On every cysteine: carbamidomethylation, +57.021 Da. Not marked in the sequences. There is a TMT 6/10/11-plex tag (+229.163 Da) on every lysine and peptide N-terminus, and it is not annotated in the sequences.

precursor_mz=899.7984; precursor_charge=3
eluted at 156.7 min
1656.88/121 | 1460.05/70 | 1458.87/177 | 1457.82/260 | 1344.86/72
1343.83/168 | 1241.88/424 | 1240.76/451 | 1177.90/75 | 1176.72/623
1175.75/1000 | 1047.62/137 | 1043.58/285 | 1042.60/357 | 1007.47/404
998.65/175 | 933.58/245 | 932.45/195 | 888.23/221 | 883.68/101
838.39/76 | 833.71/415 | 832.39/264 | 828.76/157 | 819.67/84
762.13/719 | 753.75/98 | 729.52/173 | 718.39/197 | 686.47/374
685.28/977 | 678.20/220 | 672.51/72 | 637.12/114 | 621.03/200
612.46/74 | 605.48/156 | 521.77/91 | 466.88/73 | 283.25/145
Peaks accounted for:
685.28	y(5)
832.39	y(6)
1042.60	y(8)
521.77	y(8) 2+
1240.76	y(10)
621.03	y(10) 2+
678.20	y(11) 2+
762.13	y(13) 2+
883.68	y(15) 2+
605.48	b(3)
718.39	b(4)
833.71	b(5)
932.45	b(6)
466.88	b(6) 2+
1047.62	b(7)
1175.75	b(8)
637.12	b(9) 2+
1343.83	b(10)
672.51	b(10) 2+
1457.82	b(11)
729.52	b(11) 2+
828.76	b(13) 2+
1007.47	b(16) 2+
819.67	b(13)-H2O 2+
686.47	y(5) isotope
1043.58	y(8) isotope
1176.72	b(8) isotope
1241.88	y(10) isotope
1344.86	b(10) isotope
1458.87	b(11) isotope
Sequence: DFIIDVDQPANPTPLFPSYYR - secure
Mods: only the fixed ones
Chemical formula: C124[13C]4H186N27[15N]O36
Monoisotopic mass: 2696.3689 Da
Mass error: +1.7 ppm
Share of listed intensity explained: 87%
Cleavages seen: 12 of 20
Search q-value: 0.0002
Protein: Substrate of the Dot/Icm secretion system (PAPYR_10111, A0ABQ8U6Q5)
Position in protein: 167-187
Observed mass: 2696.373 Da
Order not fixed by the main ion series: D1-I3, P12-T13, P14-L15, P17-R21

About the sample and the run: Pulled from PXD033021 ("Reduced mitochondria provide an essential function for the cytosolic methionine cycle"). Taxon: Paratrimastix pyriformis. The sample: material: cells; tmt channels: differential centrifugation subcellular fractions (LOPIT). The proteins had been digested by trypsin. Instrument = Orbitrap Fusion; fragmentation = CID. Fragments were measured at unit resolution, so match them within 0.5 m/z.